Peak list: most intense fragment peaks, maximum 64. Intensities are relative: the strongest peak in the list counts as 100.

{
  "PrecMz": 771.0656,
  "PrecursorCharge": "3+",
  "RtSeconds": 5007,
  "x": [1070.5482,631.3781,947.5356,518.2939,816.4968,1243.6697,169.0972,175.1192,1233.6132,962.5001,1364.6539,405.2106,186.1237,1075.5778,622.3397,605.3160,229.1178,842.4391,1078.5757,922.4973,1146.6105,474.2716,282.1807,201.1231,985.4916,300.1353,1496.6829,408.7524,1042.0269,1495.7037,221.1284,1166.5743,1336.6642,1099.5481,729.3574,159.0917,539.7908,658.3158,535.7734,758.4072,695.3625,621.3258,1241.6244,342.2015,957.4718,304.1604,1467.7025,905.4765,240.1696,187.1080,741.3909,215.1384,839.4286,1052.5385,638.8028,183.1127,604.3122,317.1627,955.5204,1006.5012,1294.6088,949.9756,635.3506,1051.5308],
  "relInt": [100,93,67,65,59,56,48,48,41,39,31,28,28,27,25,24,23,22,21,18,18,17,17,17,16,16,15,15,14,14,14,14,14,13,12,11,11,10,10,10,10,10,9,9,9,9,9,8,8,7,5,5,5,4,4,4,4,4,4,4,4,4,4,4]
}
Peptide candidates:
#1 LDLAGRDLTDYMMK[Carbamidomethyl]ILTER: 0.90
Modifications: carbamidomethylation on K14; Elemental formula: C99H167N27O32S2; Theoretical neutral mass: 2310.1712 Da; Share of listed intensity explained: 62%; Cleavages seen: 16 of 18
Matched peaks:
175.1192	y1+
201.1231	a2+
215.1384	int LT
229.1178	b2+
304.1604	y2+
317.1627	int MK[Carbamidomethyl]
342.2015	b3+
405.2106	y3+
408.7524	y6++
474.2716	y7++
518.2939	y4+
535.7734	b10++
539.7908	y8++
621.3258	y9++
631.3781	y5+
729.3574	y11++
741.3909	b7+
816.4968	y6+
947.5356	y7+
949.9756	y15++
955.5204	b9+
985.4916	y16++
1042.0269	y17++
1052.5385	b10-H2O+
1070.5482	b10+
1078.5757	y8+
1099.5481	y18++
1233.6132	b11+
1241.6244	y9+
1336.6642	a12+
1364.6539	b12+
1467.7025	a13+
1495.7037	b13+

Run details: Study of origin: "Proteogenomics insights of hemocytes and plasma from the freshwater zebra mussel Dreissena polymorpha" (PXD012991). Organism of origin: Dreissena polymorpha. Proteins run briefly into SDS-PAGE, excised as a single band, trypsin digested; peptides analysed by LC-MS/MS on a Q Exactive HF. Peptides were generated by digestion with trypsin.